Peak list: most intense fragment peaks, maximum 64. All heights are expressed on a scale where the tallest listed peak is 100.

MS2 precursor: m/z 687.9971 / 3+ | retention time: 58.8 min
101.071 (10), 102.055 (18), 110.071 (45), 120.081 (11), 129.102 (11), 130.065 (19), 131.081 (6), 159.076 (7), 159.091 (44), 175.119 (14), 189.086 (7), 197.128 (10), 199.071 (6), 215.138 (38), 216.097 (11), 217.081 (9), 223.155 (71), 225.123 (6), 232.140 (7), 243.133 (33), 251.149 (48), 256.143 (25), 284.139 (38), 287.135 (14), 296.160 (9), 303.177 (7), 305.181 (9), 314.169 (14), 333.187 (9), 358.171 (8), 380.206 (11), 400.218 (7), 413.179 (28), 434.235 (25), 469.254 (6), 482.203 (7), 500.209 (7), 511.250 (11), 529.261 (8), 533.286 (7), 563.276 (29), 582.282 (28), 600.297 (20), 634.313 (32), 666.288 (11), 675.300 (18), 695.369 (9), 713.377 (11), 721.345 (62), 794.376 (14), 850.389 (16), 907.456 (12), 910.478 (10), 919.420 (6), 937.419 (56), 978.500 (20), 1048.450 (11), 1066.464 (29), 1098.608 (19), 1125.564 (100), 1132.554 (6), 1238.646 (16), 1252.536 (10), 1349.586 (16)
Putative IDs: {"ELASQALPWESESAETTGR": "99%"}
PTMs: none
Formula: C87H136N24O34
Backbone bonds with an ion: 16 of 18
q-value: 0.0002
From protein: Protein scribble homolog (Scrib, Q80U72)
Position in protein: 1227-1245
Stretches of unproven order: E1-L2, S4-Q5
Ions assigned: b_10+ = 1125.564; y_7+ = 721.345; y_9+ = 937.419; Imm-W = 159.091; a_2+ = 215.138; internal-PW = 284.139; b_2+ = 243.133; y_6+ = 634.313; y_5+ = 563.276; y_10+ = 1066.464; b_6-H2O+ = 582.282; internal-PWE = 413.179; internal-PW-CO = 256.143; y_4+ = 434.235; b_6+ = 600.297; b_9-H2O+ = 978.500; y_12++ = 675.300; a_1+ = 102.055; y_12+ = 1349.586; y_8+ = 850.389; internal-ASQ = 287.135; y_1+ = 175.119; b_3+ = 314.169; b_5-H2O+ = 511.250; b_7+ = 713.377; y_12-H2O++ = 666.288; y_10-H2O+ = 1048.450; internal-SQ = 216.097; Imm-Q = 101.071; y_11+ = 1252.536; b_3-H2O+ = 296.160; y_3+ = 333.187; internal-ES = 217.081; b_7-H2O+ = 695.369; internal-ASQA = 358.171; b_5+ = 529.261; internal-LASQ = 400.218; internal-AS = 159.076; y_2+ = 232.140; internal-ES-CO = 189.086; internal-PWES = 500.209; internal-ES-H2O = 199.071; internal-AS-CO = 131.081; b_2-H2O+ = 225.123
Further peaks fit a co-eluting peptide: HIFALFNTEQR, charge 2, m/z 688.36; its peaks: b_2+ = 251.149; y_2+ = 303.177; b_4+ = 469.254; y_6+ = 794.376; y_7+ = 907.456; y_10+ = 1238.646

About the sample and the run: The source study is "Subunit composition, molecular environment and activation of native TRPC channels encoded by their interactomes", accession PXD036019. Organisms in this study: Mus musculus and Rattus norvegicus. Conditions of this sample: material: brain plasma membrane-enriched fraction; genotype: TRPC1 knockout; treatment: affinity purification with anti-TRPC1 antibodies (1A+1B); extract: solubilised in ComplexioLyte CL-91. The digestion used trypsin.